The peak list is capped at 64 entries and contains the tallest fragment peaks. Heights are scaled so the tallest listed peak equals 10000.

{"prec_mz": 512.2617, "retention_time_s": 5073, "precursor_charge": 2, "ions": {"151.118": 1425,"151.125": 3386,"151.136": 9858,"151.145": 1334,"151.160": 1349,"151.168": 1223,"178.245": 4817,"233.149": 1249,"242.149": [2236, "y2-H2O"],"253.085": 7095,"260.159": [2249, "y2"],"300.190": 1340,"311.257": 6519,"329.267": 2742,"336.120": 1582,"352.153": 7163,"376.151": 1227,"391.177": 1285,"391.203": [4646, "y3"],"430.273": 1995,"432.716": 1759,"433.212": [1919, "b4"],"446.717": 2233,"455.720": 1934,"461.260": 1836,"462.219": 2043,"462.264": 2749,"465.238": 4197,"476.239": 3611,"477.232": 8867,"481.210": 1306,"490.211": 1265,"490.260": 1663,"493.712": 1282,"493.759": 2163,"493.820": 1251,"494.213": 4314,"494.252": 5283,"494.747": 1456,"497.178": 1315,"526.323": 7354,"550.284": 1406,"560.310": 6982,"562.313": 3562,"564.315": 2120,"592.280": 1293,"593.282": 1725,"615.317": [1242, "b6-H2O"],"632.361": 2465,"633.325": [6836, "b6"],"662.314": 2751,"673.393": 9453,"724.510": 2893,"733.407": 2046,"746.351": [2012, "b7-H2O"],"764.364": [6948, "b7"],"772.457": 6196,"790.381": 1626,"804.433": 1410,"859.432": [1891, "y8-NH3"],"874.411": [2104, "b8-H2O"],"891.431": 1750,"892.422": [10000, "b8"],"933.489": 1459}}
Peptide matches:
- FLGDSIMQL: firm, 99%
Formula: C46H74N10O14S
Matched intensity: 21%
Species: Homo sapiens
Precursor neutral mass: 1022.509 Da
Order not fixed by the main ion series: F1-D4, S5-I6
Likely also present: FLDALIVSM(+15.99) (2+), giving 253.09 [y2], 352.15 [y3], 465.24 [y4], 560.31 [b5], 673.39 [b6], 772.46 [b7]

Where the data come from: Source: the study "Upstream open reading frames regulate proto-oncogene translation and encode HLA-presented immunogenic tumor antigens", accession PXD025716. Organism of origin: Homo sapiens. Recorded for this sample: material: CD34-enriched hematopoietic progenitor cells from mobilized blood; clinical group: benign (no hematological malignancy); extract: HLA class I peptides (W6/32 immunoaffinity); method: nano-LC-MS/MS, Orbitrap Fusion Lumos, CID, positive. No protease was used to prepare these peptides. The experiment used CID for fragmentation.